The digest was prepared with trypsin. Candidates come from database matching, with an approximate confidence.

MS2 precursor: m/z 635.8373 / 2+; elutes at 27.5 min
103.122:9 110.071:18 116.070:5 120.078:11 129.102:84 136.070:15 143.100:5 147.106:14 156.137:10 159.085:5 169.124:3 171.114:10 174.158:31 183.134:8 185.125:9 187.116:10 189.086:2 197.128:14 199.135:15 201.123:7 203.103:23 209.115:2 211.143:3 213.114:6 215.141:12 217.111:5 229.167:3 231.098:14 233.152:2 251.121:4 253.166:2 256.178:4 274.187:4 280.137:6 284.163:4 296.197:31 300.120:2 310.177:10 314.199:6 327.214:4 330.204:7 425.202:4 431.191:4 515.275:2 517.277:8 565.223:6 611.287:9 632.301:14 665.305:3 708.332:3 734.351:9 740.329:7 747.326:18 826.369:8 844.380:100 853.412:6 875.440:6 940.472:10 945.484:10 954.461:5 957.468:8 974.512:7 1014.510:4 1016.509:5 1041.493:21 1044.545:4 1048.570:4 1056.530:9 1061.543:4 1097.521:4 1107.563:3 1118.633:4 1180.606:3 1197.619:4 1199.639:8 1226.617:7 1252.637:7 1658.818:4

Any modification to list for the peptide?
Yes, record deamidation on N6.

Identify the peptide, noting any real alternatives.
LTVLPN[Deamidated]DNEVR (prob. 0.99)

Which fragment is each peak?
[(197.13, "b2-H2O"), (215.14, "b2"), (256.18, "y2-H2O"), (274.19, "y2"), (296.20, "b3-H2O"), (517.28, "y4"), (632.30, "y5"), (747.33, "y6"), (826.37, "y7-H2O"), (844.38, "y7"), (957.47, "y8"), (1056.53, "y9")]

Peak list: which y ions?
y2, y4, y5, y6, y7, y8 and y9.

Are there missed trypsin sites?
There are none.

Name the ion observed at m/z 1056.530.
m/z 1056.530 corresponds to y9, i.e. the last 9 residues (VLPNDNEVR), charge 1+.